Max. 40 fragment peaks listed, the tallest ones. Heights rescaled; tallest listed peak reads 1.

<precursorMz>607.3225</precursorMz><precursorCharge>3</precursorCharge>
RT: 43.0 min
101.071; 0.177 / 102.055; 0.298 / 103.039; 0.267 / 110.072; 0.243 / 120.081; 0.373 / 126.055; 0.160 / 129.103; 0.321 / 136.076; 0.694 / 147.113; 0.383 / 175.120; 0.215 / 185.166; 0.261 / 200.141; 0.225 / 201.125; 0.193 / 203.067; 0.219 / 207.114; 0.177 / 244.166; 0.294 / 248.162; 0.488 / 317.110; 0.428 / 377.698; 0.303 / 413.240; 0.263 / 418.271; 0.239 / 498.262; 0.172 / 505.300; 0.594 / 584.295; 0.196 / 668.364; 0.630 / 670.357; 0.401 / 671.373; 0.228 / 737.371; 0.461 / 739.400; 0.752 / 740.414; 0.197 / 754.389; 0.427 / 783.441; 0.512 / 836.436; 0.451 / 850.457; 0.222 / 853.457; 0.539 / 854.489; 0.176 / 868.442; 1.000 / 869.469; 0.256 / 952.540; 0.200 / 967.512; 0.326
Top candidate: [Acetyl]-QLYHLGVVEAYSGLTK
Probability: 0.99
Mods: acetylation on the N-terminus
Matched intensity: 61%
Bonds covered: 9 of 15
Protein match: ATP-dependent RNA helicase A (DHX9, Q08211)
Neutral mass: 1818.946 Da
Residues the ladder does not order: Q1-G6, G13-L14
Ion assignments:
101.07	imm. Q
102.06	imm. E
110.07	imm. H
129.10	y1-H2O
136.08	imm. Y
147.11	y1
201.13	y4-NH3 2+
248.16	y2
377.70	b6 2+
418.27	y4
505.30	y5
668.36	y6
737.37	b6-NH3
739.40	y7
754.39	b6
836.44	b7-NH3
853.46	b7
868.44	y8
967.51	y9

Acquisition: Taxonomy: Homo sapiens. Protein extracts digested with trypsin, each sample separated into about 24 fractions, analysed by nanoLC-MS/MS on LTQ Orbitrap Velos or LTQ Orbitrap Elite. The proteins underwent trypsin digestion. Acquired with HCD fragmentation.